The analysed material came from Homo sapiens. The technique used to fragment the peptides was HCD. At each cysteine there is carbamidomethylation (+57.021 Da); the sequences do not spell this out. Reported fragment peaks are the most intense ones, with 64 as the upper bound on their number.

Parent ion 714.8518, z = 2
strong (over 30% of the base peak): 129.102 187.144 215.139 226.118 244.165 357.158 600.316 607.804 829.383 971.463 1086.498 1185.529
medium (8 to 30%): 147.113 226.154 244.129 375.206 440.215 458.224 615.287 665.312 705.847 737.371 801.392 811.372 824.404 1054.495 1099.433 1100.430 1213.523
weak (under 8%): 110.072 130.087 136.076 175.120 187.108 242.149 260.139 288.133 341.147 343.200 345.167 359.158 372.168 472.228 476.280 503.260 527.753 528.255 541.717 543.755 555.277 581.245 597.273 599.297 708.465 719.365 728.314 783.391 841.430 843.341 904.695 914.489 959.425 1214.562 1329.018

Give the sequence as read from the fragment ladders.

The 2+ precursor ion, m/z 714.8518, has neutral mass 1427.689 Da.

y ladder, read from the C-terminal end, beginning with water plus a proton (19.018):
y1 147.113: +128.095 = K
y2 244.165: +97.052 = P
y3 375.206: +131.041 = M
y4 503.260: +128.054 = Q
y5 600.316: +97.056 = P
y6 737.371: +137.055 = H
y7 824.404: +87.033 = S
y8 971.463: +147.059 = F
y9 1086.498: +115.035 = D
Intact peptide (MH+) less the final y ion: 342.20 = a gap that may be R + W (this step gives no order)

b ladder as read from the N-terminus, with a proton (1.007) as the base:
b 343.200: +342.193 = a gap that may be R + W (this step gives no order)
b 458.224: +115.024 = D
b 829.383: +371.159 = residues not identified by this step
b 1054.495: +225.112 = a gap that may be P + Q (this step gives no order)
b 1185.529: +131.034 = M
(MH+ - H2O) less the final b ion: 225.16 = a gap that may be K + P (this step gives no order)

So far the sequence reads <gap 342.193>DFSHPQMPK, with masses in place of the unread parts.

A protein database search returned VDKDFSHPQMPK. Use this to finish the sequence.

VDK accounts for the 342.193 gap (calc. 342.190).
Whole peptide: calculated 1427.687 Da, measured 1427.689.

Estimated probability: 99%
Fragment assignments: 600.316 (y5); 244.165 (y2); 129.102 (y1-H2O); 607.804 (y10²⁺); 226.118 (internal PQ); 1086.498 (y9); 1185.529 (b10); 829.383 (b7); 971.463 (y8); 357.158 (internal PQM); 824.404 (y7); 375.206 (y3); 226.154 (y2-H2O); 665.312 (y11²⁺); 458.224 (b4); 244.129 (internal DK); 147.113 (y1); 705.847 (parent-H2O²⁺); 801.392 (a7); 1054.495 (b9); 440.215 (b4-H2O); 737.371 (y6); 811.372 (b7-H2O); 359.158 (internal DKD); 599.297 (y10-NH3²⁺); 503.260 (y4); 543.755 (y9²⁺); 130.087 (y1-NH3); 343.200 (b3); 187.108 (a2); 110.072 (imm H); 528.255 (b9²⁺ isotope); 527.753 (b9²⁺); 372.168 (internal FSH)